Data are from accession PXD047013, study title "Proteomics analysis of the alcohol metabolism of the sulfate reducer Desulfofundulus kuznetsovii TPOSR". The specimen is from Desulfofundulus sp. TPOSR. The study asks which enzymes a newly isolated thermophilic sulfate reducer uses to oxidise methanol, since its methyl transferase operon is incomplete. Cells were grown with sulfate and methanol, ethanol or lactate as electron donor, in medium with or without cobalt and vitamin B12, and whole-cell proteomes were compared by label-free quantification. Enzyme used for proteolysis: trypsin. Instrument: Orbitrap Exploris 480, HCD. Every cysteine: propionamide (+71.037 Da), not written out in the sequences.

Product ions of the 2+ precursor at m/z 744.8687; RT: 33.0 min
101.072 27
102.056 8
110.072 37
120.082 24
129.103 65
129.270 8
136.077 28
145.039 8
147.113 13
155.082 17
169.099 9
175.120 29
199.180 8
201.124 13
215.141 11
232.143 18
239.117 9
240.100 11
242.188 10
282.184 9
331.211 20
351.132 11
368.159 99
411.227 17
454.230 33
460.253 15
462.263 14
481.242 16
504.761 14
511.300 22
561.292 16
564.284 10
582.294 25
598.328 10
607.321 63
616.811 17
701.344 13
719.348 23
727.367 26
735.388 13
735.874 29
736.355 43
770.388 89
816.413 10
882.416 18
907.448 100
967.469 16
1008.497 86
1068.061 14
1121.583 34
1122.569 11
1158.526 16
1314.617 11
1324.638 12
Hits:
#1 [Gln->pyro-Glu]-QQQLTHYFEVGR, 99%
Mass error: +4.8 ppm
Matched intensity: 76%
Cleavages seen: 10 of 11
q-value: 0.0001
Source protein: 3-isopropylmalate dehydratase large subunit (leuC, A0A1M6E590)
Location: 88-99
Measured neutral mass: 1487.723 Da
Order not fixed by the main ion series: Q1-Q2
Assigned peaks: y1 = 175.12; y2 = 232.14; y3 = 331.21; y4 = 460.25; y5 = 607.32; y6 = 770.39; y7 = 907.45; y7 2+ = 454.23; y8 = 1008.50; y8 2+ = 504.76; y9 = 1121.58; y9 2+ = 561.29; b2 = 240.10; b3 = 368.16; b4 = 481.24; b5 = 582.29; b6 = 719.35; b7 = 882.42; b9 = 1158.53; b11 = 1314.62; y10-NH3 2+ = 616.81; b3-NH3 = 351.13; b5-H2O = 564.28; b6-H2O = 701.34; precursor-H2O 2+ = 735.87; precursor-NH3 2+ = 736.36; int(LT) = 215.14; int(TH) = 239.12; Q immonium = 101.07; E immonium = 102.06; H immonium = 110.07; F immonium = 120.08; Y immonium = 136.08